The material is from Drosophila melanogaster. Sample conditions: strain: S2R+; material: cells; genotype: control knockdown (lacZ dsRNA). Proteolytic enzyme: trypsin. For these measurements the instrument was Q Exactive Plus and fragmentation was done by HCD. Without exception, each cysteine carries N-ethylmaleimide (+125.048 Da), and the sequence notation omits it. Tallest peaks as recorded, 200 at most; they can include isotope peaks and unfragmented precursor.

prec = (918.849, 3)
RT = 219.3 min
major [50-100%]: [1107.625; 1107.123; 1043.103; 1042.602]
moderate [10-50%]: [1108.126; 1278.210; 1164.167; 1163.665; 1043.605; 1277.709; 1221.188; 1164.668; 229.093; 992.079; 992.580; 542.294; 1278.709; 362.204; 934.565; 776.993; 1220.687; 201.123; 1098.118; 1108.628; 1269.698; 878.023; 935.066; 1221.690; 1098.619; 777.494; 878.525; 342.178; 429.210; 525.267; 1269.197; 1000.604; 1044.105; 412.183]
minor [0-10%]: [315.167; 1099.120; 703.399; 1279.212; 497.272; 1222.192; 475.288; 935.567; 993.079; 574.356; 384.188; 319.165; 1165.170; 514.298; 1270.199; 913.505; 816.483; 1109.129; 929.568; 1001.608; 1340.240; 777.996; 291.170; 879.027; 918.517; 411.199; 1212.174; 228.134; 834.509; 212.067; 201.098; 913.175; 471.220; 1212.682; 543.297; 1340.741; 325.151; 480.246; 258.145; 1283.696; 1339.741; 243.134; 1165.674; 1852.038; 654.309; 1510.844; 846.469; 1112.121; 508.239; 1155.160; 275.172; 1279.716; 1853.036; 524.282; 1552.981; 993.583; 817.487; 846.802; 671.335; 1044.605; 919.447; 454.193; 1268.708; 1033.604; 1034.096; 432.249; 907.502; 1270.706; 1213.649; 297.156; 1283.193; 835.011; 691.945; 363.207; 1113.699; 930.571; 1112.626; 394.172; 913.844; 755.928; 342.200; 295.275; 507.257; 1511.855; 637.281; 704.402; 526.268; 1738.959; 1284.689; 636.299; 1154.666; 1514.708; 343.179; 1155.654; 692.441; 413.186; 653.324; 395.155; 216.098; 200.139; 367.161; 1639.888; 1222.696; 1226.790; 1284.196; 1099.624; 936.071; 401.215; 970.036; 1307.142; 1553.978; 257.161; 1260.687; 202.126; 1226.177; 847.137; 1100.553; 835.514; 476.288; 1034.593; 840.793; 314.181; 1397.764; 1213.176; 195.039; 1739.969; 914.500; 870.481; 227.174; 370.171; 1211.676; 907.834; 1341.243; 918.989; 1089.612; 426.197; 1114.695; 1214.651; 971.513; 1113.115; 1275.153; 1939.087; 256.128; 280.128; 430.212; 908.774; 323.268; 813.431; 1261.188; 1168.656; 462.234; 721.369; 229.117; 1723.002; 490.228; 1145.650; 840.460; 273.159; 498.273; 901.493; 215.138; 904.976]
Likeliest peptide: SINNLETDLSDGLRLIALIEVLSQK, 0.99
Modified residues: none | Chemical formula: C120H208N32O41 | Explained intensity: 86% | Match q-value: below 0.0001 | Protein match: Filamin-A (cher, Q9VEN1) | Residues whose order the peaks leave open: S1-I2, G12-L13, R14-L15, Q24-K25
Peaks accounted for:
| m/z | ion |
|---|---|
| 275.172 | y2 |
| 362.204 | y3 |
| 475.288 | y4 |
| 574.356 | y5 |
| 703.399 | y6 |
| 816.483 | y7 |
| 929.568 | y8 |
| 1000.604 | y9 |
| 1113.699 | y10 |
| 691.945 | y12 2+ |
| 1552.981 | y14 |
| 776.993 | y14 2+ |
| 834.509 | y15 2+ |
| 878.023 | y16 2+ |
| 934.565 | y17 2+ |
| 992.079 | y18 2+ |
| 1042.602 | y19 2+ |
| 1107.123 | y20 2+ |
| 1163.665 | y21 2+ |
| 1220.687 | y22 2+ |
| 1277.709 | y23 2+ |
| 201.123 | b2 |
| 315.167 | b3 |
| 429.210 | b4 |
| 542.294 | b5 |
| 671.335 | b6 |
| 970.036 | b18 2+ |
| 257.161 | y2-H2O |
| 258.145 | y2-NH3 |
| 1033.604 | y19-H2O 2+ |
| 1098.118 | y20-H2O 2+ |
| 1154.666 | y21-H2O 2+ |
| 1211.676 | y22-H2O 2+ |
| 1212.174 | y22-NH3 2+ |
| 1268.708 | y23-H2O 2+ |
| 1269.197 | y23-NH3 2+ |
| 297.156 | b3-H2O |
| 411.199 | b4-H2O |
| 412.183 | b4-NH3 |
| 524.282 | b5-H2O |
| 525.267 | b5-NH3 |
| 653.324 | b6-H2O |
| 654.309 | b6-NH3 |
| 904.976 | b17-NH3 2+ |
| 401.215 | a4 |
| 514.298 | a5 |
| 913.175 | prec-NH3 3+ |
| 200.139 | internal-IN-CO |
| 201.098 | internal-NN-CO |
| 215.138 | internal-LE-CO |
| 216.098 | internal-SQ |
| 227.174 | internal-LI |
| 228.134 | internal-IN |
| 229.093 | internal-NN |
| 229.117 | internal-DL |
| 243.134 | internal-LE |
| 342.178 | internal-INN |
| 342.200 | internal-IEV |
| 471.220 | internal-NNLE |
| 202.126 | b2 isotope |
| 343.179 | internal-INN isotope |
| 363.207 | y3 isotope |
| 413.186 | b4-NH3 isotope |
| 430.212 | b4 isotope |
| 476.288 | y4 isotope |
| 526.268 | b5-NH3 isotope |
| 543.297 | b5 isotope |
| 692.441 | y12 2+ isotope |
| 704.402 | y6 isotope |
| 777.494 | y14 2+ isotope |
| 777.996 | y14 2+ 2nd isotope |
| 817.487 | y7 isotope |
| 835.011 | y15 2+ isotope |
| 835.514 | y15 2+ 2nd isotope |
| 878.525 | y16 2+ isotope |
| 879.027 | y16 2+ 2nd isotope |
| 913.505 | prec-NH3 3+ isotope |
| 913.844 | prec-NH3 3+ 2nd isotope |
| 930.571 | y8 isotope |
| 935.066 | y17 2+ isotope |
| 935.567 | y17 2+ 2nd isotope |
| 936.071 | y17 2+ 3rd isotope |
| 992.580 | y18 2+ isotope |
| 993.079 | y18 2+ 2nd isotope |
| 993.583 | y18 2+ 3rd isotope |
| 1001.608 | y9 isotope |
| 1043.103 | y19 2+ isotope |
| 1043.605 | y19 2+ 2nd isotope |
| 1044.105 | y19 2+ 3rd isotope |
| 1098.619 | y20-H2O 2+ isotope |
| 1099.120 | y20-H2O 2+ 2nd isotope |
| 1099.624 | y20-H2O 2+ 3rd isotope |
| 1107.625 | y20 2+ isotope |
| 1108.126 | y20 2+ 2nd isotope |
| 1108.628 | y20 2+ 3rd isotope |
| 1114.695 | y10 isotope |
| 1155.160 | y21-H2O 2+ isotope |
| 1155.654 | y21-H2O 2+ 2nd isotope |
| 1164.167 | y21 2+ isotope |
| 1164.668 | y21 2+ 2nd isotope |
| 1165.170 | y21 2+ 3rd isotope |
| 1212.682 | y22-NH3 2+ isotope |
| 1213.176 | y22-NH3 2+ 2nd isotope |
| 1221.188 | y22 2+ isotope |
| 1221.690 | y22 2+ 2nd isotope |
| 1222.192 | y22 2+ 3rd isotope |
| 1269.698 | y23-NH3 2+ isotope |
| 1270.199 | y23-NH3 2+ 2nd isotope |
| 1270.706 | y23-NH3 2+ 3rd isotope |
| 1278.210 | y23 2+ isotope |
| 1278.709 | y23 2+ 2nd isotope |
| 1279.212 | y23 2+ 3rd isotope |
| 1553.978 | y14 isotope |